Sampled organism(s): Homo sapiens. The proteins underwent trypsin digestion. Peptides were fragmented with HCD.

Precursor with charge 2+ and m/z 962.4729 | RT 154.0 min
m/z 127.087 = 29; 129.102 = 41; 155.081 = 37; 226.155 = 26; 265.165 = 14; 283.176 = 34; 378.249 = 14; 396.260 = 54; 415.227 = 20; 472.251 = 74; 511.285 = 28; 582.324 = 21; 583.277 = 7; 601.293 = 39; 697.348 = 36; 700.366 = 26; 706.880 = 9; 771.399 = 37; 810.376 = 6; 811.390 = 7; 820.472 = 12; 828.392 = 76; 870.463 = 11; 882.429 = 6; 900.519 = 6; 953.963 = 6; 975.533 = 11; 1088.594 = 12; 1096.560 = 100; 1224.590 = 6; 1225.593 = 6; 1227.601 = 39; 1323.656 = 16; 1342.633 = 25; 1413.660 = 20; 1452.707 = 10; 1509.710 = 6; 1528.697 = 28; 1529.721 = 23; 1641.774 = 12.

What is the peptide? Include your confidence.
GPKLDADMPEVAVEGPNGK (confidence 0.99)

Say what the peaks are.
1096.56 = y11+, 828.39 = b8+, 472.25 = y5+, 396.26 = b4+, 129.10 = y1-H2O+, 601.29 = y6+, 1227.60 = y12+, 771.40 = y8+, 155.08 = b2+, 697.35 = b7+, 283.18 = b3+, 127.09 = a2+, 1528.70 = y15+, 511.29 = b5+, 226.16 = int PK, 700.37 = y7+, 1342.63 = y13+, 582.32 = b6+, 415.23 = y4+, 1413.66 = y14+, 1323.66 = b13+, 265.17 = b3-H2O+, 378.25 = b4-H2O+, 1641.77 = y16+, 870.46 = y9+, 1452.71 = b14+, 583.28 = y6-H2O+, 1225.59 = b12+ isotope, 953.96 = parent-NH3++, 810.38 = b8-H2O+, 1224.59 = b12+, 1509.71 = b15+

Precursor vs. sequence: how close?
The calculated value is m/z 962.4777, and the resulting error is -5.0 ppm.